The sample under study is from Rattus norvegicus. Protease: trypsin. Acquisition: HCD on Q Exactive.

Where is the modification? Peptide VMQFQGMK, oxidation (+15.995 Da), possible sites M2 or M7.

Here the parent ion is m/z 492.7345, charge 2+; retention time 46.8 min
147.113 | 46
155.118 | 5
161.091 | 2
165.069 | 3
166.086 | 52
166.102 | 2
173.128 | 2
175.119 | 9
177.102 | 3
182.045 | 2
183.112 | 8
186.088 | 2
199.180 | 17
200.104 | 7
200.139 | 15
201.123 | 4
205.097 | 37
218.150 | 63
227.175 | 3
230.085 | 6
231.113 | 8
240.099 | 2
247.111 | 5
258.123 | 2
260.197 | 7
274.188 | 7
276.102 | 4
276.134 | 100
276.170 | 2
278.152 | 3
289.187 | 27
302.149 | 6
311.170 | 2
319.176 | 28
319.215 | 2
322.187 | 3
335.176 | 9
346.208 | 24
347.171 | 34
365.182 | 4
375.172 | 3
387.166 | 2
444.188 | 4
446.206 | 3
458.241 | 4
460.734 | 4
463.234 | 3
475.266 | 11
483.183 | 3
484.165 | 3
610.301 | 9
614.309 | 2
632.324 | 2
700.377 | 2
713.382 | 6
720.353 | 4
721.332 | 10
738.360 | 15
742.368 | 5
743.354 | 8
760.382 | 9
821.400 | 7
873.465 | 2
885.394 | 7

The peptide is VM(+15.99)QFQGMK; the site is M2. M2 accounts for y3+ at 335.176, y5+ at 610.301 and y6+ at 738.360, which M7 cannot do.

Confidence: confident
Interpreted peaks: 147.11 -> y1+, 278.15 -> y2+, 335.18 -> y3+, 463.23 -> y4+, 610.30 -> y5+, 738.36 -> y6+, 885.39 -> y7+, 247.11 -> b2+, 375.17 -> b3+, 446.21 -> y4-NH3+, 721.33 -> y6-NH3+, 821.40 -> y7-CH4SO+, 183.11 -> b2-CH4SO+, 311.17 -> b3-CH4SO+, 458.24 -> b4-CH4SO+, 347.17 -> a3+, 460.73 -> prec-CH4SO++